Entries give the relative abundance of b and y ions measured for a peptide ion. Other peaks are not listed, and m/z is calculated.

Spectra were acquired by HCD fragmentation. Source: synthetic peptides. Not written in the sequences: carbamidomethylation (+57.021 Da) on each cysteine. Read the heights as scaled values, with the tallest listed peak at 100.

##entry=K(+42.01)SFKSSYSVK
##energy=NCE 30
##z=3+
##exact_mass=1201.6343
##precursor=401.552
Peak m/z	rel. int. [%]	Annotation
147.113	100	y1
246.181	25	y2
248.642	5	y4^2+
258.145	39	b2
310.674	47	b5^2+
333.213	42	y3
354.190	4	b6^2+
399.721	33	y7^2+
405.213	24	b3
473.256	26	y8^2+
496.277	33	y4
516.772	43	y9^2+
533.308	9	b4
583.309	35	y5
620.340	10	b5
670.341	72	y6
707.372	11	b6
798.436	31	y7
957.468	5	b8

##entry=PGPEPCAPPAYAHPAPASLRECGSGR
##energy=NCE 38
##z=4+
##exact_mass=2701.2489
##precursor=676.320
Peak m/z	rel. int. [%]	Annotation
155.081	18	b2
175.119	7	y1
252.134	4	b3
376.194	2	y4
381.177	16	b4
397.196	1	y11^3+
478.230	2	b5
498.913	2	y14^3+
511.246	1	y9^2+
536.225	5	y5
546.764	2	y10^2+
576.946	1	y16^3+
595.291	18	y11^2+
600.625	2	y17^3+
630.809	8	y12^2+
632.976	8	y18^3+
665.327	23	y19^3+
679.336	100	y13^2+
689.006	1	y20^3+
709.297	11	b7
747.865	13	y14^2+
757.348	2	b15^2+
783.384	9	y15^2+
806.350	2	b8
864.915	7	y16^2+
900.434	4	y17^2+
948.960	17	y18^2+
974.440	5	b10
997.487	12	y19^2+
1033.005	4	y20^2+
1113.021	1	y21^2+
1137.503	2	b11
1208.541	3	b12
1357.664	2	y13

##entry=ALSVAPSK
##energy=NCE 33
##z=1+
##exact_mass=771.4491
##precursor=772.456
Peak m/z	rel. int. [%]	Annotation
147.113	8	y1
185.128	8	b2
234.145	11	y2
272.160	15	b3
331.198	100	y3
371.229	8	b4
402.235	32	y4
442.266	4	b5
501.303	5	y5
588.335	7	y6
701.419	2	y7

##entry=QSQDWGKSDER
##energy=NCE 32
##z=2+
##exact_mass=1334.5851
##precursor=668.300
Peak m/z	rel. int. [%]	Annotation
175.119	16	y1
216.098	7	b2
304.162	100	y2
344.156	2	b3
419.188	4	y3
439.212	15	y7^2+
459.183	4	b4
496.725	4	y8^2+
506.221	23	y4
560.755	6	y9^2+
604.271	14	y10^2+
634.315	11	y5
691.337	53	y6
877.416	32	y7
992.443	22	y8
1032.438	8	b9
1120.502	10	y9
1207.534	5	y10

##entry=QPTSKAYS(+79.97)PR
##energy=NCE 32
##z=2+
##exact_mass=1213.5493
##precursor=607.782
Peak m/z	rel. int. [%]	Annotation
175.119	12	y1
226.119	3	b2
272.172	100	y2
439.170	7	y3
495.226	4	y8^2+
673.271	13	y5
989.445	7	y8

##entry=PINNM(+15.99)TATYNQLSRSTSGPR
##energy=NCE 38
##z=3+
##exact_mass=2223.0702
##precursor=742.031
Peak m/z	rel. int. [%]	Annotation
175.119	18	y1
211.144	54	b2
272.172	4	y2
325.187	31	b3
329.193	4	y3
416.225	12	y4
424.223	3	y8^2+
439.230	10	b4
517.273	9	y5
544.794	9	y10^2+
586.265	3	b5
601.815	22	y11^2+
604.305	16	y6
683.347	31	y12^2+
733.871	60	y13^2+
760.406	9	y7
769.390	100	y14^2+
810.894	15	b14^2+
819.913	87	y15^2+
893.431	4	y16^2+
950.453	10	y17^2+
976.960	19	b18^2+
1007.474	21	y18^2+

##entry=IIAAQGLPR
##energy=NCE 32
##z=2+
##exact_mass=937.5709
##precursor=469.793
Peak m/z	rel. int. [%]	Annotation
175.119	2	y1
227.175	20	b2
272.172	6	y2
285.672	1	y5^2+
298.213	7	b3
413.251	2	y8^2+
442.277	14	y4
570.336	13	y5
641.373	19	y6
712.410	100	y7
825.494	9	y8

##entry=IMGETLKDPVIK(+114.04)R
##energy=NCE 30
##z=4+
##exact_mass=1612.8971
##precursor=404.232
Peak m/z	rel. int. [%]	Annotation
175.119	19	y1
245.132	11	b2
265.674	4	y3^2+
302.153	2	b3
363.735	16	y5^2+
417.257	53	y2
431.196	1	b4
444.728	9	b8^2+
485.296	8	y7^2+
493.255	2	b9^2+
530.341	100	y3
532.244	4	b5
541.838	3	y8^2+
592.362	12	y9^2+
629.409	12	y4
645.328	14	b6
656.883	24	y10^2+
685.394	35	y11^2+
726.462	43	y5
841.489	17	y6
888.450	10	b8
969.584	6	y7
985.502	2	b9

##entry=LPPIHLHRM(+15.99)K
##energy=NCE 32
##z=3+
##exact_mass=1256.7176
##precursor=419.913
Peak m/z	rel. int. [%]	Annotation
147.113	9	y1
211.144	21	b2
294.148	3	y2
308.197	4	b3
350.700	2	y5^2+
419.229	48	y6^2+
450.249	11	y3
475.771	11	y7^2+
524.298	100	y8^2+
558.340	2	b5
572.824	30	y9^2+
587.308	24	y4
700.392	19	y5
837.451	15	y6
950.535	2	y7
1047.588	1	y8